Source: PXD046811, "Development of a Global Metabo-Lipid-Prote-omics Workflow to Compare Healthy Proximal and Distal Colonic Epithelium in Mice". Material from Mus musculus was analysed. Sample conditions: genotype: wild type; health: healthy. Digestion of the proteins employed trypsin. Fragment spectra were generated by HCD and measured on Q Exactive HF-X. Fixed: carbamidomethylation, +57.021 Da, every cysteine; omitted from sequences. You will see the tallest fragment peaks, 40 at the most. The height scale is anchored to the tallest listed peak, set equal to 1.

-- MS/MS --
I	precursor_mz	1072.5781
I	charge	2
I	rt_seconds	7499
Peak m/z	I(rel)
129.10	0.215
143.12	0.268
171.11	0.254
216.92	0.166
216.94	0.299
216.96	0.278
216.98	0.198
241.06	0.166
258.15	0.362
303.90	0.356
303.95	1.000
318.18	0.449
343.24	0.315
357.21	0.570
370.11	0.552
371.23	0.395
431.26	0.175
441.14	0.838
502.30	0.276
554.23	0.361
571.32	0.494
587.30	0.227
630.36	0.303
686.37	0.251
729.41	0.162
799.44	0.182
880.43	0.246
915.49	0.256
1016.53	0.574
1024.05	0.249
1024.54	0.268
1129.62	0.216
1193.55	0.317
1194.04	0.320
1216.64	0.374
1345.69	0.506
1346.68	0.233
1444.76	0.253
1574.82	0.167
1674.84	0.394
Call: ISGLVTEVESLTDAVQALGNK (near certain, 99%)
Modifications: none
Chemical formula: C92H158N24O34
Calculated monoisotopic mass: 2143.1372 Da
Explained intensity: 42%
Cleavages seen: 13 of 20
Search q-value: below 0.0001
From protein: Isoform 2 of Inhibitor of nuclear factor kappa-B kinase-interacting protein (Ikbip, Q9DBZ1-2)
Protein positions: 179-199
Protein's organism: Mus musculus
Neutral mass: 2143.142 Da
Peak annotations: 129.10 [y1-H2O], 258.15 [b3], 318.18 [y3], 343.24 [a4], 357.21 [SGLV internal], 371.23 [b4], 431.26 [y4], 502.30 [y5], 630.36 [y6], 915.49 [y9], 1016.53 [y10], 1129.62 [y11], 1216.64 [y12], 1345.69 [y13], 1444.76 [y14], 1674.84 [y16]